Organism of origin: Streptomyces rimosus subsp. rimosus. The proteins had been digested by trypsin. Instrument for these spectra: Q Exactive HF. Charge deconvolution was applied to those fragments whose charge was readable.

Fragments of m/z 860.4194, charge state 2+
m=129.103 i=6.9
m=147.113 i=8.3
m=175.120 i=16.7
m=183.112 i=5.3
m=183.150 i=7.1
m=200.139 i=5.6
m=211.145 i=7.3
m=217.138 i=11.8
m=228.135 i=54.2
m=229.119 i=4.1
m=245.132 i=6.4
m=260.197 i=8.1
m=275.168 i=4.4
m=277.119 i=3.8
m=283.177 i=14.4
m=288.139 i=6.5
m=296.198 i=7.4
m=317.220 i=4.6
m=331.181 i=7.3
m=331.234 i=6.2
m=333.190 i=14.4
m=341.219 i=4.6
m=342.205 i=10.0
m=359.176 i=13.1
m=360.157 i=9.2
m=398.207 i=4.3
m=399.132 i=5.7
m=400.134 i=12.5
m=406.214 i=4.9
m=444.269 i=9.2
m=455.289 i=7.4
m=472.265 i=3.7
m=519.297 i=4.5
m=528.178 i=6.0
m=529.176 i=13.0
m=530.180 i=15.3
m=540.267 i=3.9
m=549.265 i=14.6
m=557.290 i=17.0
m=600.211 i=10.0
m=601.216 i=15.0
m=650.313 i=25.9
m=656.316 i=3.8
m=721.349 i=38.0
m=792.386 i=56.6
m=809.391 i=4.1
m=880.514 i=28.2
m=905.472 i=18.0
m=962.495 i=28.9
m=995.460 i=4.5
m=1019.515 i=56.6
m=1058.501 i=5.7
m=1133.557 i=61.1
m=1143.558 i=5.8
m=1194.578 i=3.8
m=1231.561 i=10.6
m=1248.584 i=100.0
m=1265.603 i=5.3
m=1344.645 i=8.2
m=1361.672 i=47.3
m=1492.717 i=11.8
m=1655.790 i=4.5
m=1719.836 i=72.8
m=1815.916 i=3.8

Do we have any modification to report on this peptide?
Modifications to report: none.

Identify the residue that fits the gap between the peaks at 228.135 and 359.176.
The residue matching the gap of 131.041 is methionine (M), residue mass 131.040.

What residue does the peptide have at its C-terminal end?
R = arginine.

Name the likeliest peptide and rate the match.
AGVMLDNGGLAATSEGTR (confidence 99%)

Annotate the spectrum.
y1 at 175.120, a3 at 200.139, int ML-28 at 217.138, b3 at 228.135, int LD at 229.119, int ML at 245.132, int GVM at 288.139, a4 at 331.181, y3 at 333.190, b4 at 359.176, a5 at 444.269, b5 at 472.265, y5 at 549.265, y6 at 650.313, y7 at 721.349, y8 at 792.386, y9 at 905.472, y10 at 962.495, y11 at 1019.515, y12 at 1133.557, y13-17 at 1231.561, y13 at 1248.584, y14-17 at 1344.645, y14 at 1361.672, y15 at 1492.717, prec at 1719.836

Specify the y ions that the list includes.
y1, y3, y5, y6, y7, y8, y9, y10, y11, y12, y13, y14 and y15.